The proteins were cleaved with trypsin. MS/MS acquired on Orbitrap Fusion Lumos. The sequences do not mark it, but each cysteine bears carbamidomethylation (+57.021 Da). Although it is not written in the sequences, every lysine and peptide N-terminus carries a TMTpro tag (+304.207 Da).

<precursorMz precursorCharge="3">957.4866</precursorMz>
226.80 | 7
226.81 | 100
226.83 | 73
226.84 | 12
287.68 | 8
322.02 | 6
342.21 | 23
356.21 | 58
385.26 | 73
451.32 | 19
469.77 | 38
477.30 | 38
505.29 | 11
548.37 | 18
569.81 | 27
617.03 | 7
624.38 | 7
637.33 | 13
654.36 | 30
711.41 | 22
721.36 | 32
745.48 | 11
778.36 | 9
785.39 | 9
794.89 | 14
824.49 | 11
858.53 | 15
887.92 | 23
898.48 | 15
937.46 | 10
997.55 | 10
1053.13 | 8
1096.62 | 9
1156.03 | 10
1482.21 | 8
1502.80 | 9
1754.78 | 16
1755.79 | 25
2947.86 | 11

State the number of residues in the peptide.
A total of 24 residues.

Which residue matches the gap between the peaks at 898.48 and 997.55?
The gap is 99.07, which matches valine (V), residue mass 99.07.

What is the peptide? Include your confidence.
ATPHINAEMGDFADVVLMPGDPLR
Estimated confidence: very strong

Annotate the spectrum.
{"b4^2+": 356.21, "y3": 385.26, "b6^2+": 469.77, "b2": 477.30, "b7^2+": 505.29, "b8^2+": 569.81, "y6-17": 637.33, "y6": 654.36, "b4": 711.41, "b11^2+": 721.36, "y7": 785.39, "b12^2+": 794.89, "b5": 824.49, "b14^2+": 887.92, "y8": 898.48, "b15^2+": 937.46, "y9": 997.55, "y10": 1096.62}

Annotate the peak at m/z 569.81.
The peak at m/z 569.81 is assigned to b8^2+, which represents the first 8 residues (ATPHINAE), charge 2+.